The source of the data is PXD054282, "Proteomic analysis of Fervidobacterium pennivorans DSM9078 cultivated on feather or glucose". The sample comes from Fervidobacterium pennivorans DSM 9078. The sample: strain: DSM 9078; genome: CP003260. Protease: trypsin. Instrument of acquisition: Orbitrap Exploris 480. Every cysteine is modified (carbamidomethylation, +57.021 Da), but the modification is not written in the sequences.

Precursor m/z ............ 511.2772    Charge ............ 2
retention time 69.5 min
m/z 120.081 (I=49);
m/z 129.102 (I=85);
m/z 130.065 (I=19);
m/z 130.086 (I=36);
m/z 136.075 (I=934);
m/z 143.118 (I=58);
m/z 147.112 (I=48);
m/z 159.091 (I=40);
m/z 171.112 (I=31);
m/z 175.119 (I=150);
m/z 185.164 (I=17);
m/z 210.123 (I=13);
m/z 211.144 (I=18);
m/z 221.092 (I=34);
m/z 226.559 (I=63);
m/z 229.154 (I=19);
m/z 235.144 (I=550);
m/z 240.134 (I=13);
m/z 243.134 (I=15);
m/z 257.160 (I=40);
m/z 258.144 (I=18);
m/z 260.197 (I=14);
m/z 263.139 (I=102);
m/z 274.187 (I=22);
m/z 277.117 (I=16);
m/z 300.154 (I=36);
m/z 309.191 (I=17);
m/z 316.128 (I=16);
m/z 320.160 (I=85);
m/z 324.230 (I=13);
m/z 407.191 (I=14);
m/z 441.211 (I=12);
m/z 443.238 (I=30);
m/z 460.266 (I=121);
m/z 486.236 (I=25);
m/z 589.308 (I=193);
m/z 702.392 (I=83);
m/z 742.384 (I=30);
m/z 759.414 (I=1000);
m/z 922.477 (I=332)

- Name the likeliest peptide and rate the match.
  VYGIEWVR
Probability: 0.99

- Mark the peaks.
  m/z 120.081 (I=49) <unassigned>;
m/z 129.102 (I=85) <unassigned>;
m/z 130.065 (I=19) <unassigned>;
m/z 130.086 (I=36) <unassigned>;
m/z 136.075 (I=934) <imm. Y>;
m/z 143.118 (I=58) <int. GI-CO>;
m/z 147.112 (I=48) <unassigned>;
m/z 159.091 (I=40) <imm. W>;
m/z 171.112 (I=31) <int. GI>;
m/z 175.119 (I=150) <y1>;
m/z 185.164 (I=17) <unassigned>;
m/z 210.123 (I=13) <unassigned>;
m/z 211.144 (I=18) <unassigned>;
m/z 221.092 (I=34) <int. YG>;
m/z 226.559 (I=63) <unassigned>;
m/z 229.154 (I=19) <unassigned>;
m/z 235.144 (I=550) <a2>;
m/z 240.134 (I=13) <unassigned>;
m/z 243.134 (I=15) <int. IE>;
m/z 257.160 (I=40) <y2-NH3>;
m/z 258.144 (I=18) <unassigned>;
m/z 260.197 (I=14) <unassigned>;
m/z 263.139 (I=102) <b2>;
m/z 274.187 (I=22) <y2>;
m/z 277.117 (I=16) <unassigned>;
m/z 300.154 (I=36) <int. GIE>;
m/z 309.191 (I=17) <unassigned>;
m/z 316.128 (I=16) <int. EW>;
m/z 320.160 (I=85) <b3>;
m/z 324.230 (I=13) <unassigned>;
m/z 407.191 (I=14) <unassigned>;
m/z 441.211 (I=12) <unassigned>;
m/z 443.238 (I=30) <y3-NH3>;
m/z 460.266 (I=121) <y3>;
m/z 486.236 (I=25) <int. GIEW>;
m/z 589.308 (I=193) <y4>;
m/z 702.392 (I=83) <y5>;
m/z 742.384 (I=30) <y6-NH3>;
m/z 759.414 (I=1000) <y6>;
m/z 922.477 (I=332) <y7>

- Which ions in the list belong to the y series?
  y1, y2, y3, y4, y5, y6 and y7.

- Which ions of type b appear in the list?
  b2 and b3.